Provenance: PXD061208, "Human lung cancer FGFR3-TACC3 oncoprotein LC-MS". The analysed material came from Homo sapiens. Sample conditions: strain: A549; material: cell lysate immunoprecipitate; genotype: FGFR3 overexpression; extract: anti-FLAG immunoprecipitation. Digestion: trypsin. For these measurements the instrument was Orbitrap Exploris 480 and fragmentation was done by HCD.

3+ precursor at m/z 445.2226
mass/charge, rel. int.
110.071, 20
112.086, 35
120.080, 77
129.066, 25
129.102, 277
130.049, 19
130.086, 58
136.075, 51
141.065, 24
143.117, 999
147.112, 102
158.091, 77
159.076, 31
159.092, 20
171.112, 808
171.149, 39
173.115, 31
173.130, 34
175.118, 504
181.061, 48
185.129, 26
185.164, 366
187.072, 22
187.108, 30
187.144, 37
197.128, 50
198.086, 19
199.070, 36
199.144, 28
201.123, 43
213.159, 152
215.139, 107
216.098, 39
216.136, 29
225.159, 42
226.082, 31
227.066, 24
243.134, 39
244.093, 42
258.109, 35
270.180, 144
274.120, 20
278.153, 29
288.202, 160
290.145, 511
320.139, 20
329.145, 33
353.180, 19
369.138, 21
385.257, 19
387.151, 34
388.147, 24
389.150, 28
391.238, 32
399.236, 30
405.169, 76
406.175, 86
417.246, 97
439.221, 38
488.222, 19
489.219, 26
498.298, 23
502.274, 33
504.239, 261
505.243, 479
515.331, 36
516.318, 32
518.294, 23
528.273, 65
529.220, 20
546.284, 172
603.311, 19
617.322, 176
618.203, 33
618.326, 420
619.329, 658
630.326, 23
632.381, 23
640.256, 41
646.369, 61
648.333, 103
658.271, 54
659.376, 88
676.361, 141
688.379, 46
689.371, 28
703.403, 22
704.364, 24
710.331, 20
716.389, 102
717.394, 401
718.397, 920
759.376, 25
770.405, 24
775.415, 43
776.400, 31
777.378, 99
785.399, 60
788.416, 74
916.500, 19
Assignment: QDSSKELEELR [firm]
Elemental formula: C54H92N16O23
Error: -4.6 ppm
Backbone bonds with an ion: 10 of 10
Protein match: Spliceosome associated factor 3, U4/U6 recycling protein (SART3, Q15020)
Protein positions: 436-446
Taxon: Homo sapiens
Fragment assignments: 175.118 y1, 288.202 y2, 417.246 y3, 546.284 y4, 659.376 y5, 788.416 y6, 916.500 y7, 502.274 y8^2+, 603.311 y10^2+, 244.093 b2, 158.091 y1-17, 399.236 y3-18, 528.273 y4-18, 770.405 y6-18, 226.082 b2-18, 227.066 b2-17, 529.220 b5-17, 658.271 b6-17, 329.145 b6-18^2+, 216.098 a2, 439.221 precursor-18^3+, 112.086 imm R-17